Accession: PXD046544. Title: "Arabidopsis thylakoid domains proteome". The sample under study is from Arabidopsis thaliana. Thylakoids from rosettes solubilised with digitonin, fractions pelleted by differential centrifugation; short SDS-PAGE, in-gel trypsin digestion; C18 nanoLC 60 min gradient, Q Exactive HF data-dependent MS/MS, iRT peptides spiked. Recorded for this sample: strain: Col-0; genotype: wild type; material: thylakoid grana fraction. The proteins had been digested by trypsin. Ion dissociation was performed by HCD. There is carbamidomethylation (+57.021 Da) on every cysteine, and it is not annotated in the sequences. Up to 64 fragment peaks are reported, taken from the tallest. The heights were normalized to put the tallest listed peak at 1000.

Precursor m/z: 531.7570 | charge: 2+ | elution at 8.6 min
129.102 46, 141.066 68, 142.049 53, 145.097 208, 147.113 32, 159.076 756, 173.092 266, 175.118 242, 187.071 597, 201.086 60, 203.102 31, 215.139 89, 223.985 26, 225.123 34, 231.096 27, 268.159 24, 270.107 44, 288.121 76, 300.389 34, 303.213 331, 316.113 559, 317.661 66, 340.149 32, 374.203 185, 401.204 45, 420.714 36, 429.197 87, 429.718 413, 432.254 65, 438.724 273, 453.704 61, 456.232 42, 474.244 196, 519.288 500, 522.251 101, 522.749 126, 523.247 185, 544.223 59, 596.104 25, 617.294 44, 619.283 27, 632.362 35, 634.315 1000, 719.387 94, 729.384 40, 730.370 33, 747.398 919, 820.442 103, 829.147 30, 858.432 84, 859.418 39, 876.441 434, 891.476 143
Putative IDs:
- N[Deamidated]AELDSEKR (99%)
Elemental formula: C42H71N13O19
Monoisotopic mass: 1061.4989 Da
Mass error: +0.5 ppm
Observed mass: 1061.499 Da
Ion assignments:
159.076	a2
173.092	internal-AE-CO
175.118	y1
187.071	b2
201.086	internal-AE
288.121	a3
303.213	y2
316.113	b3
317.661	y5++
374.203	y6++
401.204	a4
429.197	b4
429.718	y7-H2O++
432.254	y3
438.724	y7++
474.244	y8++
519.288	y4
522.749	prec-H2O++
523.247	prec-NH3++
544.223	b5
617.294	y5-NH3
634.315	y5
729.384	y6-H2O
730.370	y6-NH3
747.398	y6
858.432	y7-H2O
859.418	y7-NH3
876.441	y7